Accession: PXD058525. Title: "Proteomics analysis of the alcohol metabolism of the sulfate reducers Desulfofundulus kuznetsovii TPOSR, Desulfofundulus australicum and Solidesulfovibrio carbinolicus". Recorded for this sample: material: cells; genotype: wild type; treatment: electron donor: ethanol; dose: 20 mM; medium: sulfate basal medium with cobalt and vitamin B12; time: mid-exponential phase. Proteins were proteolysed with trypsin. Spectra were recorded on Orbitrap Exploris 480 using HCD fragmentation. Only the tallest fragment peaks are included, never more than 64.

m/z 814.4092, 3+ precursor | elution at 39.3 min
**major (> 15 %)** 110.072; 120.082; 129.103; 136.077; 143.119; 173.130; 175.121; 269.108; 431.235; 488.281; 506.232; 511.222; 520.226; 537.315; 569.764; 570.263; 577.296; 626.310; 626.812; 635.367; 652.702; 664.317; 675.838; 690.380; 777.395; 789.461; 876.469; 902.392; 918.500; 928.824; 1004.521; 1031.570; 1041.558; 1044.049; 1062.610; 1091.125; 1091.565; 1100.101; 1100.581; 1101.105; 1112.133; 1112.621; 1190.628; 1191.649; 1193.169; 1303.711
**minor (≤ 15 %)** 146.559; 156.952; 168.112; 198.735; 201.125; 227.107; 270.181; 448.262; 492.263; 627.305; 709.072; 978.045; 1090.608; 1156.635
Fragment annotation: {"y1": 175.121, "y4": 492.263, "y6": 664.317, "y7": 777.395, "y8": 876.469, "y9": 1004.521, "y10": 1091.565, "y11": 1190.628, "y12": 1303.711, "b2": 269.108, "b8": 902.392, "b9 2+": 520.226, "b10 2+": 569.764, "b11 2+": 626.310, "b12 2+": 675.838, "b9-H2O 2+": 511.222, "int VLG": 270.181, "imm H": 110.072, "imm F": 120.082, "b10 2+ isotope": 570.263, "b11 2+ isotope": 626.812}
Interpretation: HMNDVFASHVIVSQVLGDVMSR [very strong]
Mass error: +2.7 ppm
Intensity explained: 50%
Cleavages seen: 12 of 21
Order taken from the database: H1-M2, N3-S8, G17-D18, V19-S21
Probably co-isolated: VLREHPEIVVEAIRQQGPAVLEVIETTAR, charge 4, m/z 813.96; its peaks: y5 577.296, b5 635.367, y6 690.380, y8 918.500